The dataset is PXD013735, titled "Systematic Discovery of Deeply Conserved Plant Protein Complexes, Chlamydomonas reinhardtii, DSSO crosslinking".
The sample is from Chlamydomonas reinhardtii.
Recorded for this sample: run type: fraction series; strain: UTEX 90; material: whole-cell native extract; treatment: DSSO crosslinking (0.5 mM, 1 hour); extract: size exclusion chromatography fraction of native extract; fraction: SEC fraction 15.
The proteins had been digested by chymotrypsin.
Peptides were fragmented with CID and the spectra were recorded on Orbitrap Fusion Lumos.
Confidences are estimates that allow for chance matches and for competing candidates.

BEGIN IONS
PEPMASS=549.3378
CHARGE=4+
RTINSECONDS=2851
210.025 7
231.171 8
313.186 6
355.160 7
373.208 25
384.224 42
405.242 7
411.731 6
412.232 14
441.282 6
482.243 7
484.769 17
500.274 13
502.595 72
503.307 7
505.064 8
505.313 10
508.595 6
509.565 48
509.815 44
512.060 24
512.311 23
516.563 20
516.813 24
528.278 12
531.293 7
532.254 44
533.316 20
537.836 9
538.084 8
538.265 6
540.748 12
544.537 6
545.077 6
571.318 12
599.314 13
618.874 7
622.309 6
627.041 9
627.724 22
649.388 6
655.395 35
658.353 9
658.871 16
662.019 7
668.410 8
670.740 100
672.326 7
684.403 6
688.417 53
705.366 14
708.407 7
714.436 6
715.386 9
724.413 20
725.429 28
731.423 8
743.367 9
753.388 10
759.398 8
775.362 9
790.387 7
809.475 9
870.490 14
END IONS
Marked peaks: y2 +VL = 231.171; y19+++ = 627.724; y20+++ +E = 670.740; y20++++ = 503.307; b10++ = 505.313; b13++ +AVG = 618.874; b14++ +V = 668.410; b20+++ = 655.395; b21+++ +V = 688.417; precursor-NH3++++ = 545.077; int. GALA = 313.186
Proposed peptide: ALEAVRKGALAVGVKGKDTVVL
ID confidence: strong
Other candidates: none found
Calculated mass: 2193.3209 Da
Mass error: +0.5 ppm
Matched intensity: 25%
Bonds covered: 7 of 21
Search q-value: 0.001
Taxon: Chlamydomonas reinhardtii
Stretches of unproven order: A1-L2, A4-L10, A11-G13, K15-V20